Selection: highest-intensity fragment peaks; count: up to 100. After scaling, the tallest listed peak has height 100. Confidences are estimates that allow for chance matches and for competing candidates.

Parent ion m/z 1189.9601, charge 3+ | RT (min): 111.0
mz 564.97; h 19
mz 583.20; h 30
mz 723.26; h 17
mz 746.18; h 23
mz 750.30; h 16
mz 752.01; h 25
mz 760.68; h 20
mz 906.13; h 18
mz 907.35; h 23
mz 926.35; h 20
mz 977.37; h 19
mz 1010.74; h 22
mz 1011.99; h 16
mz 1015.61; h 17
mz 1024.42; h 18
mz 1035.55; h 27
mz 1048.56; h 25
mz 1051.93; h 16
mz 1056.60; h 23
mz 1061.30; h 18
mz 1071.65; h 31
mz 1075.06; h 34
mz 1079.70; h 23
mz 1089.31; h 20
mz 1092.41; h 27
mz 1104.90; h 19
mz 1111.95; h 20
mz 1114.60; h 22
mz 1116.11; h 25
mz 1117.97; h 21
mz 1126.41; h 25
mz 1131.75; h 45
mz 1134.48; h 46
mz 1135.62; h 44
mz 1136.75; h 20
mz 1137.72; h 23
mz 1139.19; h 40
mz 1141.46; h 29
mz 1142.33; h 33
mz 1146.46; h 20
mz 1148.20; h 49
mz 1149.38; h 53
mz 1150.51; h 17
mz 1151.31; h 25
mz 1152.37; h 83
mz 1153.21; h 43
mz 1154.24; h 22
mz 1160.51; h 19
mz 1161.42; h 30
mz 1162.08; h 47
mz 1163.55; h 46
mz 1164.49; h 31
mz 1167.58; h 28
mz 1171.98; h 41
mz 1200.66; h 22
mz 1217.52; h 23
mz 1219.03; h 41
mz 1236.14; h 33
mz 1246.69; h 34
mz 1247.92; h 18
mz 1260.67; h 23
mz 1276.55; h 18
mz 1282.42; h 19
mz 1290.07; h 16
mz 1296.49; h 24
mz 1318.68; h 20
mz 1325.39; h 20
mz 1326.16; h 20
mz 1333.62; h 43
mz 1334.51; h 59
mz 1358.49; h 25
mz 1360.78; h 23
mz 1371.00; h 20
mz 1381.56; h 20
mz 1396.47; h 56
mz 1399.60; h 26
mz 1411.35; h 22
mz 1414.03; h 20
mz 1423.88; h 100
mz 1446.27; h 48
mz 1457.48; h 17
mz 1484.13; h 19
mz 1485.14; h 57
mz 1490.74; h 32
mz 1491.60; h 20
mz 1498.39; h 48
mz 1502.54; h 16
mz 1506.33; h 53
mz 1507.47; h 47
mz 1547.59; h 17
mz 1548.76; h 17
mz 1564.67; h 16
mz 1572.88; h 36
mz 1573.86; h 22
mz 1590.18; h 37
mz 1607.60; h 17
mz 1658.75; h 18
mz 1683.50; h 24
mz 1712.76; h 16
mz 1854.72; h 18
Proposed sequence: (-17.03)-QVVDSAYEVIKLKGYTSWAIGLSVADLAESIMK
Confidence: 90%
Modifications: cyclisation to pyroglutamate on the N-terminus
Precursor mass error: +0.1 ppm
Explained intensity: 13%
Bonds covered: 8 of 32
Neutral mass: 3566.858 Da
Residues whose order the peaks leave open: Q1-A6, Y7-K13, G14-I20, A25-M32
Labelled peaks: y9 977.37, y11 1163.55, y12 1276.55, y13 1333.62, y20++ 1056.60, b6 583.20, b20++ 1117.97, b23++ 1246.69, b24++ 1296.49, b32+++ 1141.46, b21-H2O++ 1137.72, b7 or b20+++ 746.18, b21++ or y11-NH3 1146.46, y11 13C 1164.49

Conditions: Digest: trypsin. The peptide ions were fragmented by CID. Low-resolution MS/MS; allow 0.5 m/z on fragment masses.